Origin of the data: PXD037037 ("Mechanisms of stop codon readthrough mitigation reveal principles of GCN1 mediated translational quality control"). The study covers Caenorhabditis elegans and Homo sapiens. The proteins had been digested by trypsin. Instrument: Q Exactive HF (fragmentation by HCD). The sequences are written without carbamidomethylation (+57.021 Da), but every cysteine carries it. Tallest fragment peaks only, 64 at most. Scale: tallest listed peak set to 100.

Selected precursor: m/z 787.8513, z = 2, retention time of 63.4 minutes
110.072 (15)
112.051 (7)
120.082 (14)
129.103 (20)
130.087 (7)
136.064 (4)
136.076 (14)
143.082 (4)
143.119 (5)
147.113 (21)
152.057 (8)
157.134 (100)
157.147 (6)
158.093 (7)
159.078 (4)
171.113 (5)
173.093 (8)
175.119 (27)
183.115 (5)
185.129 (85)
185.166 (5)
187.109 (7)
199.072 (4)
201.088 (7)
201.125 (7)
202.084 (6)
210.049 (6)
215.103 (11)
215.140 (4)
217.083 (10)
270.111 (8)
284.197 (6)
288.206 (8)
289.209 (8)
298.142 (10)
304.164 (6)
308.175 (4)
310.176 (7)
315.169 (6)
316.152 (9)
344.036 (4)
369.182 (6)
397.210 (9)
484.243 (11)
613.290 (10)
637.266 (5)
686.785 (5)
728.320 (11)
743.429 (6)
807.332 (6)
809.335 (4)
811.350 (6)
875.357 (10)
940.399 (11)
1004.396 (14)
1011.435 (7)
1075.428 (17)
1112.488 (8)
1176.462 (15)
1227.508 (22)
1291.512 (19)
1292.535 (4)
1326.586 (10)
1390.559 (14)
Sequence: AIVDTAEM[Oxidation]DESSYK
Probability correct: 0.99
Explained intensity: 68% | Cleavages seen: 12 of 13 | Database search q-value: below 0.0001 | Taxon: Caenorhabditis elegans
Assigned peaks:
129.10  y1-H2O
130.09  y1-NH3
136.08  imm. Y
147.11  y1
157.13  a2
173.09  internal TA
185.13  b2
187.11  internal VD-CO
199.07  internal DT-H2O
201.09  internal AE
215.10  internal VD
217.08  internal DT
284.20  b3
298.14  internal VDT-H2O
310.18  y2
316.15  internal VDT
397.21  y3
484.24  y4
613.29  y5
686.79  y12-H2O 2+
728.32  y6
811.35  y7-CH4SO
875.36  y7
940.40  y8-CH4SO
1004.40  y8
1011.44  y9-CH4SO
1075.43  y9
1176.46  y10
1227.51  y11-CH4SO
1291.51  y11
1390.56  y12